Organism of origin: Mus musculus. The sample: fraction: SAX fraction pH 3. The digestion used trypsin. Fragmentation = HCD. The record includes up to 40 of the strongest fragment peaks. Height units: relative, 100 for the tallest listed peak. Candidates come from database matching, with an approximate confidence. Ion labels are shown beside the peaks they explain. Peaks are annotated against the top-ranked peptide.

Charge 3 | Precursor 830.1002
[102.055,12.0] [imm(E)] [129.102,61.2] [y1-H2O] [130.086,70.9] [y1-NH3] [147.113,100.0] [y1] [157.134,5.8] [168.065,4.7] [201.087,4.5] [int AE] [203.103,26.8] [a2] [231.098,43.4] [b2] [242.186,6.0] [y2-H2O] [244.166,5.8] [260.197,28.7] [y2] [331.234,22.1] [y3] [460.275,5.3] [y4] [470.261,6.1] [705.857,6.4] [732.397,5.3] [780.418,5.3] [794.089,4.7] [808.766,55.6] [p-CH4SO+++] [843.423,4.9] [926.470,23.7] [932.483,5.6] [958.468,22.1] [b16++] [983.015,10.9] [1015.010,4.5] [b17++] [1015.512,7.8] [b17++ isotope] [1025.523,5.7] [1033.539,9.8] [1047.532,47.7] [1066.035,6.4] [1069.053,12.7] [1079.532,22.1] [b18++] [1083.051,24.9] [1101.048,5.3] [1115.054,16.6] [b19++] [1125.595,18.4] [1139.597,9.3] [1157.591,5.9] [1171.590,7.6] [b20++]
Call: TEISEM[Oxidation]NRNINRLQAEIEALK (90%)
Elemental formula: C103H178N32O37S
Calculated monoisotopic mass: 2487.2751 Da
Explained intensity: 69%
Protein match: Keratin, type II cytoskeletal 8 (Krt8, P11679)
Protein's organism: Mus musculus
Measured neutral mass: 2487.279 Da